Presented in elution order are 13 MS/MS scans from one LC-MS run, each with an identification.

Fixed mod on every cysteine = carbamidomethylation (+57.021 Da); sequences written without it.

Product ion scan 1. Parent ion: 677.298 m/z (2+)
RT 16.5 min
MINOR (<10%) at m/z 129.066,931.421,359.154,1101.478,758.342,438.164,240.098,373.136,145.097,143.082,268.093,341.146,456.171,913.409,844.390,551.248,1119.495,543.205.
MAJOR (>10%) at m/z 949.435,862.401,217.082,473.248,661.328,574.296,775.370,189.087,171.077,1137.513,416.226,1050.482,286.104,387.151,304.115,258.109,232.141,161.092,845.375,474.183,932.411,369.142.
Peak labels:
232.141	y2 +GR
416.226	y4 +PS
473.248	y5 +G
574.296	y6 +T
661.328	y7 +S
775.370	y8 +N
862.401	y9 +S
949.435	y10 +S
1050.482	y11 +T
1137.513	y12 +S
217.082	b2 +TD
304.115	b3 +S
758.342	y8-NH3
844.390	y9-H2O
845.375	y9-NH3
931.421	y10-H2O
932.411	y10-NH3
1119.495	y12-H2O
286.104	b3-H2O
387.151	b4-H2O
474.183	b5-H2O
189.087	a2
Candidates:
  TDSTSSNSTGPSGR | very strong, 99%
Cleavages seen: 10 of 13 | Neutral mass: 1352.581 Da | Stretches of unproven order: T1-D2, P11-S12, G13-R14

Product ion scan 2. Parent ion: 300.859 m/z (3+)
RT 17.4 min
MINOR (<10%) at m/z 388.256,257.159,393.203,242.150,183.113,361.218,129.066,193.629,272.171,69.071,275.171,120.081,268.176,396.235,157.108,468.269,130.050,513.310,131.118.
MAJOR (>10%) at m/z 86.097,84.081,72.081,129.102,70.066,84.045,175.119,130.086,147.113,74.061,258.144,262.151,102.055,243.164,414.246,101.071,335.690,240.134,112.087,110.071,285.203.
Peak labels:
147.113	y1 +K
74.061	y1^2
275.171	y2 +Q
388.256	y3 +L
285.203	b2 +RK
414.246	b3 +E
513.310	b4 +V
257.159	b4^2
129.102	y1-H2O
130.086	y1-NH3
258.144	y2-NH3
268.176	b2-NH3
396.235	b3-H2O
242.150	int(LQ)
72.081	Imm-V
84.045	Imm-E-H2O
84.081	Imm-K-NH3
86.097	Imm-L/I
101.071	Imm-Q
102.055	Imm-E
112.087	Imm-R-NH3
Candidates:
  RKEVLQK | very strong, 98%
Cleavages seen: 5 of 6 | Neutral mass: 899.555 Da | Stretches of unproven order: R1-K2

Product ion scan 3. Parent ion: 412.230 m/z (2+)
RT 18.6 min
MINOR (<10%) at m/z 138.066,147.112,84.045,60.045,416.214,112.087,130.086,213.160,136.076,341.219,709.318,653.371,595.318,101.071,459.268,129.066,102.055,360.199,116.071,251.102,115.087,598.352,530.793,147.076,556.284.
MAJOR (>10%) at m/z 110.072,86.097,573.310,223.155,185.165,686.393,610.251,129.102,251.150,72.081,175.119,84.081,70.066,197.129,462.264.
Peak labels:
175.119	y1 +R
459.268	y4 +QGV
573.310	y5 +N
686.393	y6 +L
251.150	b2 +HL
556.284	y5-NH3
223.155	a2
72.081	Imm-V
84.045	Imm-Q-NH3
86.097	Imm-L/I
101.071	Imm-Q
110.072	Imm-H
112.087	Imm-R-NH3
Candidates:
  HLNQGVR | strong, 95%
Cleavages seen: 4 of 6 | Neutral mass: 822.445 Da | Stretches of unproven order: Q4-V6

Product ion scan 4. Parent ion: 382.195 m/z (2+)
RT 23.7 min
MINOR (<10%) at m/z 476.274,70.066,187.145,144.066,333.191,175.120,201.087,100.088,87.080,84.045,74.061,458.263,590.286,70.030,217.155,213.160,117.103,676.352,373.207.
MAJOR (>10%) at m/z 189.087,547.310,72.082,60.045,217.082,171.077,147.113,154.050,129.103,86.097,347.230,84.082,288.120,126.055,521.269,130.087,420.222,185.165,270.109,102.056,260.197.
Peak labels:
147.113	y1 +K
260.197	y2 +L
347.230	y3 +S
476.274	y4 +E
547.310	y5 +A
676.352	y6 +E
217.082	b2 +SE
288.120	b3 +A
129.103	y1-H2O
130.087	y1-NH3
458.263	y4-H2O
270.109	b3-H2O
60.045	a1
189.087	a2
201.087	int(EA)
84.045	Imm-E-H2O
84.082	Imm-K-NH3
86.097	Imm-L/I
102.056	Imm-E
Candidates:
  SEAESLK | very strong, 99%
Cleavages seen: 6 of 6 | Neutral mass: 762.375 Da | Stretches of unproven order: none

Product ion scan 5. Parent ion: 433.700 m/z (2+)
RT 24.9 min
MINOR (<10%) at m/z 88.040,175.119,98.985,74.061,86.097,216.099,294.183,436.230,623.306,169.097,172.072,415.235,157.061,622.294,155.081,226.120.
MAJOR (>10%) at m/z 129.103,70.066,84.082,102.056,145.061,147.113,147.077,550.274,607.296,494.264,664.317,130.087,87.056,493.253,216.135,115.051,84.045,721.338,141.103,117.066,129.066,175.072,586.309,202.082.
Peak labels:
147.113	y1 +K
494.264	y4 +SM(+15.99)L
623.306	y5 +E
129.103	y1-H2O
130.087	y1-NH3
87.056	a1
216.099	a2
84.045	Imm-E-H2O
84.082	Imm-K-NH3
86.097	Imm-L/I
102.056	Imm-E
Candidates:
  NEESM(+15.99)LK | strong, 90%
Cleavages seen: 3 of 6 | Neutral mass: 865.385 Da | Stretches of unproven order: N1-E2, S4-L6

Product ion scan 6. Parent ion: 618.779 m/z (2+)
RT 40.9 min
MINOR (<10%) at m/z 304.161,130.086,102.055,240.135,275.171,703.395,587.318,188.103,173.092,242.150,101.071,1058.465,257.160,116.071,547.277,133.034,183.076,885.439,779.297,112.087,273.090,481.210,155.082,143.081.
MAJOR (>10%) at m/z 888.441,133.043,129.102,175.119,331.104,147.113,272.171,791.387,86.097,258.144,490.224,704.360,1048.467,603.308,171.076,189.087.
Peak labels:
175.119	y1 +R
304.161	y2 +E
490.224	y4 +GE
603.308	y5 +L
704.360	y6 +T
791.387	y7 +S
888.441	y8 +P
1048.467	y9 +C
189.087	b2 +ST
171.076	b2-H2O
331.104	b3-H2O
86.097	Imm-L/I
102.055	Imm-E
112.087	Imm-R-NH3
133.043	Imm-C(cam)
Candidates:
  STCPSTLGEER | very strong, 99%
Cleavages seen: 8 of 10 | Neutral mass: 1235.543 Da | Stretches of unproven order: S1-T2, G8-E9

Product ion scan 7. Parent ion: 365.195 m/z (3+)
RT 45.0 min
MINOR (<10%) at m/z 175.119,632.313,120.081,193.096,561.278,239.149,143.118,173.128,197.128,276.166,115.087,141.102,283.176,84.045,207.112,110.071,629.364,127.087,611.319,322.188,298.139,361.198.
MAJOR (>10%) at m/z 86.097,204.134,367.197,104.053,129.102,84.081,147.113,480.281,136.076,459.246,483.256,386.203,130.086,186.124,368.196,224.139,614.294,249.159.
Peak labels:
147.113	y1 +K
204.134	y2 +G
367.197	y3 +Y
480.281	y4 +I
611.319	y5 +M
186.124	b2 +GK
386.203	b4 +AE
483.256	b5 +P
614.294	b6 +M
129.102	y1-H2O
130.086	y1-NH3
239.149	b3-H2O
120.081	b3-H2O^2
368.196	b4-H2O
298.139	int(AEP)
84.045	Imm-E-H2O
84.081	Imm-K-NH3
86.097	Imm-L/I
104.053	Imm-M
136.076	Imm-Y
Candidates:
  GKAEPMIYGK | very strong, 99%
Cleavages seen: 7 of 9 | Neutral mass: 1092.563 Da | Stretches of unproven order: G1-K2, A3-E4

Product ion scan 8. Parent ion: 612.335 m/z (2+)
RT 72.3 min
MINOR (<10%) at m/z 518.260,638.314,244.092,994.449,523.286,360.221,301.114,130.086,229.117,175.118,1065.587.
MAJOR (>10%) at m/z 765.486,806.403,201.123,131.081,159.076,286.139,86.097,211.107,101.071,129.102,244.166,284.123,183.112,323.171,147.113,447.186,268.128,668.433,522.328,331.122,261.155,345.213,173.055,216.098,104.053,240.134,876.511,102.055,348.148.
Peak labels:
147.113	y1 +K
244.166	y2 +P
345.213	y3 +T
668.433	y6 +PLL
765.486	y7 +P
1065.587	y10 +GDQ
159.076	b2 +SA
216.098	b3 +G
331.122	b4 +D
129.102	y1-H2O
130.086	y1-NH3
876.511	y8-NH3
131.081	a2
173.055	int(GD)
244.092	int(DQ)
301.114	int(GDQ)
323.171	int(QPP)
522.328	int(PPLLT)
86.097	Imm-L/I
101.071	Imm-Q
Candidates:
  SAGDQPPLLTPK | very strong, 99%
Cleavages seen: 8 of 11 | Neutral mass: 1222.655 Da | Stretches of unproven order: S1-A2, P7-L9

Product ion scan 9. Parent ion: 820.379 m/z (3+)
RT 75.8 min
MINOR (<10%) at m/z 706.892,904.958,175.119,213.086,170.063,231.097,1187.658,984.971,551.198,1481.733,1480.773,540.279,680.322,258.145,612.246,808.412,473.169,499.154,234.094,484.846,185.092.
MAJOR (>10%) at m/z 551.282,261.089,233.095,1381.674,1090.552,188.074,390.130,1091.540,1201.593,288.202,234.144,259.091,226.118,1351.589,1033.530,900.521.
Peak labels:
234.144	y2 +SK
551.282	y5 +PGY
680.322	y6 +E
808.412	y7 +K
1033.530	y9 +PQ
1090.552	y10 +G
1381.674	y12 +YQ
904.958	y17^2
984.971	y18^2 +C
261.089	b2 +ME
390.130	b3 +E
1201.593	y11-NH3
473.169	b4-H2O
233.095	a2
213.086	int(ET-H2O)
226.118	int(PQ)
231.097	int(ET)
258.145	int(KE)
259.091	int(EE)
Candidates:
  MEETCGSIAVYQGPQKEPGYSK | very strong, 99%
Cleavages seen: 11 of 21 | Neutral mass: 2458.115 Da | Stretches of unproven order: M1-E2, G6-V10, Y11-Q12, P14-Q15, P18-Y20, S21-K22

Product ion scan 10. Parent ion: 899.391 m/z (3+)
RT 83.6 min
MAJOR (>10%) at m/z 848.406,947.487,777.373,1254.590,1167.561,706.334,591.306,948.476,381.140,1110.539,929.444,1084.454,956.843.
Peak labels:
591.306	y5
706.334	y6 +D
777.373	y7 +A
848.406	y8 +A
1110.539	y10 +YV
1167.561	y11 +G
1254.590	y12 +S
1084.454	b11
381.140	b4-NH3
Candidates:
  QPGDPSNTSAEDGADSGYVAADDTLSR | strong, 90%
Cleavages seen: 8 of 26 | Neutral mass: 2695.151 Da | Stretches of unproven order: Q1-E11, D12-D15, Y18-V19, D23-R27

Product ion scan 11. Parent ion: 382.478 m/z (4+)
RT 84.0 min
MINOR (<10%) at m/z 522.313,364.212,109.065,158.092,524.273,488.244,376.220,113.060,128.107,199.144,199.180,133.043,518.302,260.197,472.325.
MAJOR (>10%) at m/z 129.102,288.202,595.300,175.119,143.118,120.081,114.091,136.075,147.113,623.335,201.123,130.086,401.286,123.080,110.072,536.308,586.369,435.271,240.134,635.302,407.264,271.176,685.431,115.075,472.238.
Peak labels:
175.119	y1 +R
288.202	y2 +L
401.286	y3 +I
472.325	y4 +A
586.369	y5 +N
685.431	y6 +V
407.264	y7^2 +K
472.238	b4
158.092	y1-NH3
271.176	y2-NH3
Candidates:
  VKEDLEKVNAILR | very strong, 99%
Cleavages seen: 8 of 12 | Neutral mass: 1525.883 Da | Stretches of unproven order: V1-D4, L5-E6

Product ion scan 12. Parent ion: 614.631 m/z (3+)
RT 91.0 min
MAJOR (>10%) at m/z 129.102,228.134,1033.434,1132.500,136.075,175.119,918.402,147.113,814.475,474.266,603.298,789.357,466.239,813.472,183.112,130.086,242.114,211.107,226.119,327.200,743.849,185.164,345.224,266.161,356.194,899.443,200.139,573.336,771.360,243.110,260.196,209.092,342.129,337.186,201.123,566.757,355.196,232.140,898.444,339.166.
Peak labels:
175.119	y1 +R
232.140	y2 +G
466.239	y4 +SF
603.298	y5 +H
789.357	y7 +GE
918.402	y8 +E
1033.434	y9 +D
1132.500	y10 +V
566.757	y10^2
743.849	y14^2
228.134	b2 +LN
356.194	b3 +Q
771.360	y7-H2O
211.107	b2-NH3
339.166	b3-NH3
200.139	a2
183.112	int(SI-H2O)
201.123	int(SI)
226.119	int(QP)
242.114	int(PGS)
243.110	int(NQ)
355.196	int(PGSI)
Candidates:
  LNQPGSIVDEGEHSFGR | very strong, 99%
Cleavages seen: 10 of 16 | Neutral mass: 1840.871 Da | Stretches of unproven order: L1-N2, P4-I7, G11-E12, S14-F15

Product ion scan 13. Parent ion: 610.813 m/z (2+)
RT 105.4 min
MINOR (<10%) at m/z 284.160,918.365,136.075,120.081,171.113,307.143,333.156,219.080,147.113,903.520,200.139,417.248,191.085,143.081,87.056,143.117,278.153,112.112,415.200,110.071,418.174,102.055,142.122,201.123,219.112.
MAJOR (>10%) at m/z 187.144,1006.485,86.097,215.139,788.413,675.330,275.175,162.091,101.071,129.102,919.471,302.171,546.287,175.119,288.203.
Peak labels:
175.119	y1 +R
288.203	y2 +I
417.248	y3 +E
788.413	y6 +IEE
1006.485	y8 +SM
215.139	b2 +TL
302.171	b3 +S
284.160	b3-H2O
415.200	b4-H2O
187.144	a2
191.085	int(SM-CO)
201.123	int(LS)
219.080	int(SM)
86.097	Imm-L/I
102.055	Imm-E
Candidates:
  TLSMIEEEIR | very strong, 99%
Cleavages seen: 6 of 9 | Neutral mass: 1219.611 Da | Stretches of unproven order: T1-L2, I5-E7

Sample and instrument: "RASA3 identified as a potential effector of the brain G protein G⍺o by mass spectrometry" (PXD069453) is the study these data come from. Sample: Mus musculus. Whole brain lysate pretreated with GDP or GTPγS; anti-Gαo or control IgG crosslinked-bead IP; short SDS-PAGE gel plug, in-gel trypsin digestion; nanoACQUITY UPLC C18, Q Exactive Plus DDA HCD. Recorded for this sample: material: whole brain lysate immunoprecipitate; treatment: anti-Gαo IP, GTPγS; dose: 100 µM nucleotide; extract: gel plug in-gel tryptic digest. The proteins underwent trypsin digestion. The instrument in this experiment was Q Exactive Plus.